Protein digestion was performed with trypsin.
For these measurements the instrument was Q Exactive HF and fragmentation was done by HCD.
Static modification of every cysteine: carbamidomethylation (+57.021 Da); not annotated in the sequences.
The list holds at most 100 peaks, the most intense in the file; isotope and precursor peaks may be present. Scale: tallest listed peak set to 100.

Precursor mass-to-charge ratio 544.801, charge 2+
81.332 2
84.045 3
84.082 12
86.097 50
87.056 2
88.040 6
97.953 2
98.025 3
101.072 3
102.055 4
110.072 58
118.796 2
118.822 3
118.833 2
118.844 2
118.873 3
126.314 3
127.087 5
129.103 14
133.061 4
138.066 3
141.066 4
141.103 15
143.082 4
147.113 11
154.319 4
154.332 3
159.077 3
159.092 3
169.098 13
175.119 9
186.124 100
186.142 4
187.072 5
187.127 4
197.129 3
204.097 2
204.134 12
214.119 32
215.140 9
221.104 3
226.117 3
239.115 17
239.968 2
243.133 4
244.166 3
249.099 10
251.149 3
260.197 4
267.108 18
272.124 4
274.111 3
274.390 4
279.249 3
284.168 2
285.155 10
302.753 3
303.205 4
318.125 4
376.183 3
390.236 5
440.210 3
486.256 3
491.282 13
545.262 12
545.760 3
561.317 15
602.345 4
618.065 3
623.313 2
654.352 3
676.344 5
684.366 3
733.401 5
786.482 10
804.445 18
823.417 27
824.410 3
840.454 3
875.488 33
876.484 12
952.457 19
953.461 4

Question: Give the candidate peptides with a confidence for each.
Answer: NVAAEITSVGK
Chance of being right: 0.99

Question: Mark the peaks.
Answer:
ion	m/z
y1	147.11
y2	204.13
y3	303.21
y4	390.24
y5	491.28
y8	804.45
y9	875.49
b2	214.12
b3	285.16
y1-18	129.10
a1	87.06
a2	186.12
AA internal	143.08
IT-18 internal	197.13
IT internal	215.14
EI internal	243.13
AAE internal	272.12
E-18 immonium	84.05
K-17 immonium	84.08
L/I immonium	86.10
E immonium	102.06
a2 iso1	187.13
y9 iso1	876.48